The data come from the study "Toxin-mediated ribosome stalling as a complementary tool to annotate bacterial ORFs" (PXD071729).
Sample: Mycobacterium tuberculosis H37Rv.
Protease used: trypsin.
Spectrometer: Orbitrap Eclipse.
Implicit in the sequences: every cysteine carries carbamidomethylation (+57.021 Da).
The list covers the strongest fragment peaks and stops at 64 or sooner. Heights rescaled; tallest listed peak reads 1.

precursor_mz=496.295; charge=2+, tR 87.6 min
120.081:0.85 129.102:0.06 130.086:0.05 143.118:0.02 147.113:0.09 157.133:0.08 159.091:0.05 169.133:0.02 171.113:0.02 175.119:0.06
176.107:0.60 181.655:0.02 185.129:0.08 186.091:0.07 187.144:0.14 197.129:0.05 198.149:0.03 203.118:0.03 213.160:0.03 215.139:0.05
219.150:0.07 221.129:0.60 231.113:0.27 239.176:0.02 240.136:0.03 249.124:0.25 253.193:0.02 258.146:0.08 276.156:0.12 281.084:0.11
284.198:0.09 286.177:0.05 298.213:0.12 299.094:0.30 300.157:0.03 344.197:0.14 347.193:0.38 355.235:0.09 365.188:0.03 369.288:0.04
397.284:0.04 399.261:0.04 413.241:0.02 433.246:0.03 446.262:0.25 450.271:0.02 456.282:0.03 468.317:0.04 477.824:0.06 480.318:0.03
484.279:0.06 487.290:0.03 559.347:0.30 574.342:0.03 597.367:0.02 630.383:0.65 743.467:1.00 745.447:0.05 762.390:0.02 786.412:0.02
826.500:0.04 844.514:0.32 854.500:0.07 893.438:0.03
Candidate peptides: {"FTLALVAEK": "confident, 99%"}
PTMs: none | Molecular formula: C47H78N10O13 | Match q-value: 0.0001 | Species: Mycobacterium tuberculosis | Order not shown by the fragments: none
Annotated peaks:
mz,ion
147.113,y1
276.156,y2
347.193,y3
446.262,y4
559.347,y5
630.383,y6
743.467,y7
844.514,y8
249.124,b2
433.246,b4
129.102,y1-H2O
130.086,y1-NH3
258.146,y2-H2O
826.500,y8-H2O
231.113,b2-H2O
344.197,b3-H2O
221.129,a2
487.290,precursor-H2O++
143.118,int VA-CO
157.133,int LA-CO
171.113,int VA
185.129,int LA
187.144,int TL-CO
197.129,int TL-H2O
213.160,int LV
215.139,int TL
284.198,int ALV
286.177,int TLA
298.213,int LAL
300.157,int VAE
355.235,int ALVA
397.284,int LALV
399.261,int TLAL
413.241,int LVAE
120.081,imm F